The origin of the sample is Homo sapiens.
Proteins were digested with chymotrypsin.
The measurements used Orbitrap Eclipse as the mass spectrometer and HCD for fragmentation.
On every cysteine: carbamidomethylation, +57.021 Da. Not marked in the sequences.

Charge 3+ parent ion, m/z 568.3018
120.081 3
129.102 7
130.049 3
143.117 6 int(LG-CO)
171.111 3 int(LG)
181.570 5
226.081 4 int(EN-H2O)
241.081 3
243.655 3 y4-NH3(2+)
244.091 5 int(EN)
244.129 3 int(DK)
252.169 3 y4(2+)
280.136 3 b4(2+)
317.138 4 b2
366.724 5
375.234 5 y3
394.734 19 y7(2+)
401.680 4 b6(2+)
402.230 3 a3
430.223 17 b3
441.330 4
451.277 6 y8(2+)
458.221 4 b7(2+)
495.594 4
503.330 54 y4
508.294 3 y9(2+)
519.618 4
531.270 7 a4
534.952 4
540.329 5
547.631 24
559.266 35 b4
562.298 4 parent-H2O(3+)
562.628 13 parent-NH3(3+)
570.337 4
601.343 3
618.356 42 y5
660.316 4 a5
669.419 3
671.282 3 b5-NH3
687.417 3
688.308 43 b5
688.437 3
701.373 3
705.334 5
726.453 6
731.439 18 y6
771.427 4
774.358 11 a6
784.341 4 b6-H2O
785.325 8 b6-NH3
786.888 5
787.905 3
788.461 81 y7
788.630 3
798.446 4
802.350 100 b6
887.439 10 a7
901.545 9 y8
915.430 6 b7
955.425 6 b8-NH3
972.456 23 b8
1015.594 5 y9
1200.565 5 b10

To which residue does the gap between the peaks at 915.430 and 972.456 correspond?
The step is 57.026; glycine (G) has residue mass 57.021 and matches it.

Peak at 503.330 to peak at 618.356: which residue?
They sit 115.026 apart, and that matches aspartate (D) (residue mass 115.027).

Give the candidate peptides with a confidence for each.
{"RCLEENLGIDKRVT": "high"}